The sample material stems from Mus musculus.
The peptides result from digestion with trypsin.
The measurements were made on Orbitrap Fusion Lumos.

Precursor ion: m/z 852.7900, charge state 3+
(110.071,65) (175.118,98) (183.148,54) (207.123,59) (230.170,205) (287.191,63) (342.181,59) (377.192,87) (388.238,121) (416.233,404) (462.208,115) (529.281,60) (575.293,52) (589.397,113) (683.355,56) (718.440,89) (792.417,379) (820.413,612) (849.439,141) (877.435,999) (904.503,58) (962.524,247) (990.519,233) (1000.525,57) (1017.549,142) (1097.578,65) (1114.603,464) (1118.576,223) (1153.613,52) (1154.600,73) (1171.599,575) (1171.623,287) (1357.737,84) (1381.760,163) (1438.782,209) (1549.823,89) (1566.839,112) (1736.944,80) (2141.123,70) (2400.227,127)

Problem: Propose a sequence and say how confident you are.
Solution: [+229.1629]-GEP[+15.9949]GPHGIQGPIGPP[+15.9949]GEEGK[+229.1629]R
Est. probability: 0.90

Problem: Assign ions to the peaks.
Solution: 877.435 (b7), 820.413 (b6), 1114.603 (y8), 416.233 (b2), 792.417 (a6), 1171.623 (y9), 962.524 (a8), 990.519 (b8), 1118.576 (b9), 1438.782 (y12), 230.170 (tag ion), 1381.760 (y11), 1017.549 (y7), 849.439 (a7), 388.238 (a2), 462.208 (internal P[+15.9949]GPHG), 589.397 (y3), 1566.839 (y13), 175.118 (y1), 718.440 (y4), 1549.823 (y13-NH3), 1736.944 (y15), 1154.600 (y9-NH3), 2141.123 (y19), 110.071 (imm(H)), 1097.578 (y8-NH3), 287.191 (b1), 529.281 (b3), 904.503 (y6), 1000.525 (y7-NH3), 683.355 (b5), 1153.613 (y9-H2O), 575.293 (internal P[+15.9949]GPHGI)

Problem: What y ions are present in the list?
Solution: y1, y3, y4, y6, y7, y8, y9, y11, y12, y13, y15 and y19.

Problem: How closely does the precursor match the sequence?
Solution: The m/z should be 852.7905 in theory, so the error is -0.6 ppm.